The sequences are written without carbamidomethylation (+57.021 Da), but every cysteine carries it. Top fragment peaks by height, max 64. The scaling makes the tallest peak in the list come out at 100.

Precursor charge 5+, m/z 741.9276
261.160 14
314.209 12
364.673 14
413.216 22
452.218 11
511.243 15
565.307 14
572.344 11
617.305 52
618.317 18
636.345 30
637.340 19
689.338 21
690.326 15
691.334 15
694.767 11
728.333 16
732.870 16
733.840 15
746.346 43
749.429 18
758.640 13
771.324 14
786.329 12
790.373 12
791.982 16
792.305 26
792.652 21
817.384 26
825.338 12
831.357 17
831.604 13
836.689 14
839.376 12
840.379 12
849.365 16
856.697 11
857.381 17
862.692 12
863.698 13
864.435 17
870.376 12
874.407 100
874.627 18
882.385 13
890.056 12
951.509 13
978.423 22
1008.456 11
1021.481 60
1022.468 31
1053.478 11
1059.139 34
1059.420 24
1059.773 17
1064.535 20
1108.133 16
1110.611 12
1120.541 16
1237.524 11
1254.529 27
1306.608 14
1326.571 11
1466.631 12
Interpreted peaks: 413.216 = y3 | 617.305 = y5 | 746.346 = y6 | 817.384 = y7 | 874.407 = y8 | 1021.481 = y9 | 511.243 = y9++ | 1120.541 = y10 | 1306.608 = y12 | 1466.631 = y13 | 1254.529 = y21++ | 836.689 = y21+++ | 882.385 = y22+++ | 314.209 = b3 | 1008.456 = b16++ | 862.692 = b21+++ | 728.333 = y6-H2O | 364.673 = y6-H2O++ | 857.381 = y8-NH3
Rank 1: VLTAM(+15.99)NQTWHPEHFFCSHCGEVFGAEGFHEK
Match confidence: probable
Runners-up: n/a
Modifications: oxidation on M5; Formula: C165H229N45O48S3; Monoisotopic mass: 3704.6024 Da; Explained intensity: 40%; Cleavages seen: 13 of 30; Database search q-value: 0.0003; Source protein: Leupaxin (LPXN, O60711); Residues: 222-252

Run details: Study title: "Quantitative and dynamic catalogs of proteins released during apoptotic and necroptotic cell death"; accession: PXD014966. The biological source of the sample is Homo sapiens. Sample details: treatment: vehicle (DMSO); time: 7 h; method: label-free. Cleaved with trypsin. Acquired with HCD fragmentation.